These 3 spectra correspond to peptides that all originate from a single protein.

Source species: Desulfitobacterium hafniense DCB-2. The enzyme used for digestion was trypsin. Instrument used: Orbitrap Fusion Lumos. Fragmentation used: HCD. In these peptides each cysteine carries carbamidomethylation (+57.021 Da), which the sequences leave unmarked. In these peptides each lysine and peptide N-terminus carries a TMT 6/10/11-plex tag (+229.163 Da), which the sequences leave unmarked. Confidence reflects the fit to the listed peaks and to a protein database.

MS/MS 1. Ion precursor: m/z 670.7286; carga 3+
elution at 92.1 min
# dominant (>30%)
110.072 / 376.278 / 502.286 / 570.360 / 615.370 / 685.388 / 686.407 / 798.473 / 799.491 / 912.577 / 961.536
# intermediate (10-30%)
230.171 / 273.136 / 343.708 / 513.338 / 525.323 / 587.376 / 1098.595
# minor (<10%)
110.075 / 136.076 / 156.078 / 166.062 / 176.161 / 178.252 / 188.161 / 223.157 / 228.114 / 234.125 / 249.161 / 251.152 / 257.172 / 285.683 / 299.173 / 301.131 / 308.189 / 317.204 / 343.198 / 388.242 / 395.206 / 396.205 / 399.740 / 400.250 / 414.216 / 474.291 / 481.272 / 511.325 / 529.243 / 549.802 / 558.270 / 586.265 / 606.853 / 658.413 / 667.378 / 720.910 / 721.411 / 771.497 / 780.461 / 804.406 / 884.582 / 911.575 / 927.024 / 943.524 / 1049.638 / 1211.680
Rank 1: SANIALLHYLDGHK (very strong)
Annotated peaks: {"imm H": 110.072, "imm Y": 136.076, "int LH-CO": 223.157, "intact tag": 230.171, "int LH": 251.152, "y2²⁺": 257.172, "int HY-CO": 273.136, "y3²⁺": 285.683, "int ANI": 299.173, "int HY": 301.131, "b1": 317.204, "y4²⁺": 343.198, "y1": 376.278, "b2": 388.242, "y5²⁺": 399.740, "int LHY": 414.216, "a3": 474.291, "y6²⁺": 481.272, "b3": 502.286, "y2": 513.338, "b8²⁺": 525.323, "int HYLD": 529.243, "y7²⁺": 549.802, "y3": 570.360, "a4": 587.376, "b9²⁺": 606.853, "b4": 615.370, "a5": 658.413, "y4-H2O": 667.378, "y4": 685.388, "b5": 686.407, "b11²⁺": 720.910, "b11²⁺ M+1": 721.411, "a6": 771.497, "y5-H2O": 780.461, "y5": 798.473, "b6": 799.491, "a7": 884.582, "b7": 912.577, "y6-H2O": 943.524, "y6": 961.536, "b8": 1049.638, "y7": 1098.595, "y8": 1211.680}

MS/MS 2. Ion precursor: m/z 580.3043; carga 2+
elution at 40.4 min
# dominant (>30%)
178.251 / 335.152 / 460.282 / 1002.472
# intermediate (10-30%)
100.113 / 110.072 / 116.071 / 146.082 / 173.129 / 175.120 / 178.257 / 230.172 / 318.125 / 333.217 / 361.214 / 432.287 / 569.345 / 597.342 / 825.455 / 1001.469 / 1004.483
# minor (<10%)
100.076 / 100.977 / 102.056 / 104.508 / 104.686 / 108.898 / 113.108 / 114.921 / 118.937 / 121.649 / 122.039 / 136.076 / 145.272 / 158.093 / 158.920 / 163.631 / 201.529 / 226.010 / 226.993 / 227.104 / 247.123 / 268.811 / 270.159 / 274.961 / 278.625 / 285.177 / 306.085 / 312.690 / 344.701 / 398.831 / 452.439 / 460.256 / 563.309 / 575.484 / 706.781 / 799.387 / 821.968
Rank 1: MVHIDCR (strong)
Annotated peaks: {"imm H": 110.072, "y1-NH3": 158.093, "y1": 175.120, "intact tag": 230.172, "y2-NH3": 318.125, "a1": 333.217, "y2": 335.152, "b1": 361.214, "a2": 432.287, "b2": 460.282, "a3": 569.345, "b3": 597.342, "y6": 799.387, "b5": 825.455}

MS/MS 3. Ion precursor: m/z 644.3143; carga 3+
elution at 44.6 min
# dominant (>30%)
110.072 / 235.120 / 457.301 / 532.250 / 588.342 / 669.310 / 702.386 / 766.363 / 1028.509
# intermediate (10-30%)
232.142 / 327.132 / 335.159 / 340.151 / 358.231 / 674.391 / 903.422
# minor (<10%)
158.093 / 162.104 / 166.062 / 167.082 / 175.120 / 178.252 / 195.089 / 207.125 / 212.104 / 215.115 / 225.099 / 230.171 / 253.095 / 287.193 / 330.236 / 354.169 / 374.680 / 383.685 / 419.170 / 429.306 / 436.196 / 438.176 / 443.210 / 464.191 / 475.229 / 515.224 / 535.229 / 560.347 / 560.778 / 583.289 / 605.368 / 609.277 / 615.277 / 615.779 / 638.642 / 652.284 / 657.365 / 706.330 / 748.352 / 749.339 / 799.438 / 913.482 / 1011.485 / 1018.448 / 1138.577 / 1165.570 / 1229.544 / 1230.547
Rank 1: GAVMNPNDHPHGGGEGR (very strong)
Annotated peaks: {"imm H": 110.072, "y1-NH3": 158.093, "y1": 175.120, "int HG": 195.089, "int HP-CO": 207.125, "int NP": 212.104, "y2-NH3": 215.115, "int DH-CO": 225.099, "intact tag": 230.171, "y2": 232.142, "int HP": 235.120, "int DH": 253.095, "b1": 287.193, "int PND": 327.132, "a2": 330.236, "y7²⁺": 335.159, "b2": 358.231, "y8-H2O²⁺": 374.680, "y8²⁺": 383.685, "a3": 429.306, "y9-H2O²⁺": 443.210, "b3": 457.301, "int PNDH": 464.191, "y5": 475.229, "y6-NH3": 515.224, "y6": 532.250, "int PHGGGE": 535.229, "a4": 560.347, "b9²⁺": 583.289, "b4": 588.342, "y12²⁺": 615.277, "y12²⁺ M+1": 615.779, "parent-NH3³⁺": 638.642, "y7-NH3": 652.284, "y7": 669.310, "a5": 674.391, "b5": 702.386, "y8-H2O": 748.352, "y8-NH3": 749.339, "y8": 766.363, "b6": 799.438, "y9": 903.422, "b7": 913.482, "b8-NH3": 1011.485, "y10": 1018.448, "b8": 1028.509, "b9": 1165.570, "y12": 1229.544, "y12 M+1": 1230.547}

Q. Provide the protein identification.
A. Large ribosomal subunit protein uL2 (rplB, B8G1W9).

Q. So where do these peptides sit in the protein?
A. SANIALLHYLDGHK (88-101), MVHIDCR (183-189), GAVMNPNDHPHGGGEGR (222-238).

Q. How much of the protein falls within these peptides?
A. 38 of 276 residues; coverage 14%.